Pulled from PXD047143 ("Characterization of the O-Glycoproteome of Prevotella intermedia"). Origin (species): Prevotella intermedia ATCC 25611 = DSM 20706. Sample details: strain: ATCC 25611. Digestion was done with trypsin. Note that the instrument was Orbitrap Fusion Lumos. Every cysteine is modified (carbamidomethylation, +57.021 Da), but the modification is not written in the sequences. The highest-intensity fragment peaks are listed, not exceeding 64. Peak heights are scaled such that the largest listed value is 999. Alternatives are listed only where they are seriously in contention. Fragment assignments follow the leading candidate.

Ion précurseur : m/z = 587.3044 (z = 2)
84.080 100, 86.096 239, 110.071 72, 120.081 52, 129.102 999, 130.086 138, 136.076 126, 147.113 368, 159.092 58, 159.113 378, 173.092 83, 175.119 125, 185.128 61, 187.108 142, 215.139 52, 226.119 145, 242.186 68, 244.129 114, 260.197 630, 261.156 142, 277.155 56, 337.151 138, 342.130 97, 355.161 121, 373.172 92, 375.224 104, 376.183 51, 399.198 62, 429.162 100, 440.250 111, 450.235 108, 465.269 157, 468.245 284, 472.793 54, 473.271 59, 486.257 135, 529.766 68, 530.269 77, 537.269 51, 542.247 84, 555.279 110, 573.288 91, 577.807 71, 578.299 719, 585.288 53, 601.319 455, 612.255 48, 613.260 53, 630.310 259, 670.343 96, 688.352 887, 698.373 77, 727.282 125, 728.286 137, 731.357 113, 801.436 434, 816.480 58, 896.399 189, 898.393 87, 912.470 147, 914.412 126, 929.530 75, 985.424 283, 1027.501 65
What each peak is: 147.113 [y1 +K], 260.197 [y2 +L], 375.224 [y3 +D], 601.319 [y5 +PE], 688.352 [y6 +S], 801.436 [y7 +I], 929.530 [y8 +K], 465.269 [y8++], 373.172 [b3 +EDK], 486.257 [b4 +I], 573.288 [b5 +S], 670.343 [b6 +P], 914.412 [b8 +ED], 1027.501 [b9 +L], 129.102 [y1-H2O], 130.086 [y1-NH3], 242.186 [y2-H2O], 355.161 [b3-H2O], 468.245 [b4-H2O], 555.279 [b5-H2O], 896.399 [b8-H2O], 578.299 [prec-H2O++], 244.129 [int. DK], 342.130 [int. PED], 429.162 [int. SPED], 84.080 [imm K-NH3], 86.096 [imm L/I]
Best candidate: EDKISPEDLK, 0.99
PTMs: none
Chemical formula: C50H84N12O20
Calculated mass: 1172.5925 Da
Bond coverage: 8 of 9
Neutral mass: 1172.594 Da
Another precursor seems to contribute: RQWNLVDNK, charge 2, m/z 586.81; its peaks: 261.156 [y2], 376.183 [y3], 585.288 [b4], 698.373 [b5], 912.470 [b7]